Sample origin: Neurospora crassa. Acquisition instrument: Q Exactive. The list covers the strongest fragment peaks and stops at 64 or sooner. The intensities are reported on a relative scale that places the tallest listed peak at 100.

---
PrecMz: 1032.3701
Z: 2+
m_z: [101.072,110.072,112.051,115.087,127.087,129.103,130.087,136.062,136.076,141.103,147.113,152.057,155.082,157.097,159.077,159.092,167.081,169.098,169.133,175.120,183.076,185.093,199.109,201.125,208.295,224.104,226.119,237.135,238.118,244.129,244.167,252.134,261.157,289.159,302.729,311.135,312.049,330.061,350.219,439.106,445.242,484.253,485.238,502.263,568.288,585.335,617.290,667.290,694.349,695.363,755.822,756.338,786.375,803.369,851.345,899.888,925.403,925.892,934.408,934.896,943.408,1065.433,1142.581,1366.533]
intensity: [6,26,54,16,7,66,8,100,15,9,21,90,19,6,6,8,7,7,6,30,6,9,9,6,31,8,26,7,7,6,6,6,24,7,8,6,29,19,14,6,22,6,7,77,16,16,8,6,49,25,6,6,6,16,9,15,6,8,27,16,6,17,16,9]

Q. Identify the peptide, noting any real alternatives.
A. {"S[Phospho]PGRGDDS[Phospho]DVDWDGPSNK": 0.99}

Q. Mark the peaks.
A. 129.103 [y1-H2O+] | 130.087 [y1-NH3+] | 147.113 [y1+] | 159.092 [imm(W)] | 167.081 [b2-H3PO4+] | 224.104 [b3-H3PO4+] | 244.129 [y2-NH3+] | 261.157 [y2+] | 445.242 [y4+] | 484.253 [y5-H2O+] | 485.238 [y5-NH3+] | 502.263 [y5+] | 617.290 [y6+] | 803.369 [y7+] | 899.888 [y17-H3PO4++]

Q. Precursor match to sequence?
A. The theoretical value, m/z 1032.3726, yields a relative error of -2.4 ppm.

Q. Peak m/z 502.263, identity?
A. Assignment for m/z 502.263: y5+, i.e. the last 5 residues (GPSNK), charge 1+.

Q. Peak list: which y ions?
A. y1, y2, y4, y5, y6 and y7.